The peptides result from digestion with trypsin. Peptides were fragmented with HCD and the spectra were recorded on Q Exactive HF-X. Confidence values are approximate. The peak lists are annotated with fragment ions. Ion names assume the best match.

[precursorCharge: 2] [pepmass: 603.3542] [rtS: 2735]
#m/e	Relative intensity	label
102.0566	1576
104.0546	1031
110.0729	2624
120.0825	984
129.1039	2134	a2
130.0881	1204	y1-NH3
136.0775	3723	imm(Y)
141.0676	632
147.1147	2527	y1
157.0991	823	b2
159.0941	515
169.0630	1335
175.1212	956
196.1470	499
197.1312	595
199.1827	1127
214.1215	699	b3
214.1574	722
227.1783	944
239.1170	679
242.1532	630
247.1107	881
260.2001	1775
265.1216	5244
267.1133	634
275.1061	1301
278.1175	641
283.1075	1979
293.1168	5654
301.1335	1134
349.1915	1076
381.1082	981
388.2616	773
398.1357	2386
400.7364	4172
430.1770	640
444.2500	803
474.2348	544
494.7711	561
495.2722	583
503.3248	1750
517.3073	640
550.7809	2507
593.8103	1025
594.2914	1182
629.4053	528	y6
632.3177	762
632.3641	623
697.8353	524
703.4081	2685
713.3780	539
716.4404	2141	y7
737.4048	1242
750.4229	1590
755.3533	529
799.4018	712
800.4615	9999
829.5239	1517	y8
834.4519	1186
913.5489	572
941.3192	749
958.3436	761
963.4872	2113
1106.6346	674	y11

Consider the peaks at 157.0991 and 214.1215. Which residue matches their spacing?
The spacing comes out at 57.0224. That corresponds to glycine (G), residue mass 57.0215.

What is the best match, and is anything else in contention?
VGGYLSGNVIVK, 98%
Likely interfering peptide: EYIPSVEAGLK (2+), giving 260.2001 -> y2, 293.1168 -> b2, 388.2616 -> y4, 517.3073 -> y5, 703.4081 -> y7, 800.4615 -> y8, 913.5489 -> y9